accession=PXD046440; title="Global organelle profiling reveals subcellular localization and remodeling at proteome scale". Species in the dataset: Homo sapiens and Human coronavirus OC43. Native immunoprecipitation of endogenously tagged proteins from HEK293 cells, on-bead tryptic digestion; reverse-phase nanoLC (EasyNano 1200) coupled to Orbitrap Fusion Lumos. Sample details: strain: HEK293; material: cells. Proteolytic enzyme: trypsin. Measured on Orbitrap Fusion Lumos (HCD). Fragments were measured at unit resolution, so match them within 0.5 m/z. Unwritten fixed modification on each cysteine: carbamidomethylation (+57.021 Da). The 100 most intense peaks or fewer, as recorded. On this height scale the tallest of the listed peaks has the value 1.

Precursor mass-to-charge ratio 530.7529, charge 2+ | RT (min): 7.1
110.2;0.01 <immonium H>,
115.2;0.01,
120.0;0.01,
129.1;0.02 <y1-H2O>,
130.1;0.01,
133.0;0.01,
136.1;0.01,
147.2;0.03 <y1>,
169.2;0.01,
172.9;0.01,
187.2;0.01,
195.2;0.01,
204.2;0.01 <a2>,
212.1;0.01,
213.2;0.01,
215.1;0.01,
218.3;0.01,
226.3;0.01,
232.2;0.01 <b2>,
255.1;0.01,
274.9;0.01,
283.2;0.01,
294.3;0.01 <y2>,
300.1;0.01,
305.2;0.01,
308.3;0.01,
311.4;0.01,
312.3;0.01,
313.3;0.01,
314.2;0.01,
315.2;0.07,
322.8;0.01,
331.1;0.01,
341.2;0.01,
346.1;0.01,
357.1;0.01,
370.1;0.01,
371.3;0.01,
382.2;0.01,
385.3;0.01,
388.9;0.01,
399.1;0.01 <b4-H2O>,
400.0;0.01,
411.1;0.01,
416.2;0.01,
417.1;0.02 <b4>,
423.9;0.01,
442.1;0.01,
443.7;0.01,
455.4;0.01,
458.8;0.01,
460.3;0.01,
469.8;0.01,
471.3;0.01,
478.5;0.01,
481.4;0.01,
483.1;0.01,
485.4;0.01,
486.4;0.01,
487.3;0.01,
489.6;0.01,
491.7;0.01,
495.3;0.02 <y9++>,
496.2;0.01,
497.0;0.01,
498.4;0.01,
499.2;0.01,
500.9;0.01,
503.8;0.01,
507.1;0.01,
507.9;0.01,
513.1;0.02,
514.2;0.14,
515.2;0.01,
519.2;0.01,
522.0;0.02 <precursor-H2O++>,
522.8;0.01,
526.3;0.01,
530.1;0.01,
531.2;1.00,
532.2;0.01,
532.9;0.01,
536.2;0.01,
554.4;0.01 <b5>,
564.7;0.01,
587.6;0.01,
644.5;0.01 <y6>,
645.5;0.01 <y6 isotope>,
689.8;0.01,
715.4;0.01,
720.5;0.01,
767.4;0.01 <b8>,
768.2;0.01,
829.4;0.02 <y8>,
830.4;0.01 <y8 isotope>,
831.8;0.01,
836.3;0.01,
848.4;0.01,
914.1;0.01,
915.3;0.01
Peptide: ACNAHGGVFK [0.99]
Modified residues: only the fixed ones | Molecular formula: C45H69N15O13S | Calculated monoisotopic mass: 1059.4920 Da | Share of listed intensity explained: 11% | Protein match: Probable E3 ubiquitin-protein ligase HECTD4 (HECTD4, Q9Y4D8) | Neutral mass: 1059.491 Da | Order not fixed by the main ion series: N3-A4, G6-V8